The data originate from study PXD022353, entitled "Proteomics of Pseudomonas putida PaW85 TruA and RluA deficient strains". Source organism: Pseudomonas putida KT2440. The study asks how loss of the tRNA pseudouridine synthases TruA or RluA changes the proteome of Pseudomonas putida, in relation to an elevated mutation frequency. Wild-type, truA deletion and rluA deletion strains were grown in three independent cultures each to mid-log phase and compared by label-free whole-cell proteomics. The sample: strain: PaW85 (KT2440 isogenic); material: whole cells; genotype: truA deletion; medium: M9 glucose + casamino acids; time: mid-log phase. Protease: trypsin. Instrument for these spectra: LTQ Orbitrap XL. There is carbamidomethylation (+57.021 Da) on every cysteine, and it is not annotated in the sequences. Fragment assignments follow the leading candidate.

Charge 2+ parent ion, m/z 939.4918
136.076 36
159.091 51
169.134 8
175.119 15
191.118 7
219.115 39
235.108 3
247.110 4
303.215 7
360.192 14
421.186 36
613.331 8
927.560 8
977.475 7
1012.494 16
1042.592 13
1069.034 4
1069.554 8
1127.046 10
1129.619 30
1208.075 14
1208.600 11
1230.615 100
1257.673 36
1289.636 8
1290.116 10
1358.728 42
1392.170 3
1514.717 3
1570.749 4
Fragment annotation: 175.119 is y(1); 927.560 is y(9); 1042.592 is y(10); 1129.619 is y(11); 1257.673 is y(13); 1358.728 is y(14); 235.108 is b(2); 421.186 is b(3); 159.091 is immonium W
Suggested sequence: SFWVTGASN(+0.98)GLGLALVER - 90%
Calculated monoisotopic mass: 1876.9683 Da | Backbone bonds with an ion: 8 of 17 | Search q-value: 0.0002 | Protein: Short-chain dehydrogenase (PP_0738, Q88PW0) | Location: 6-23 | Organism: Pseudomonas putida | Precursor neutral mass: 1876.969 Da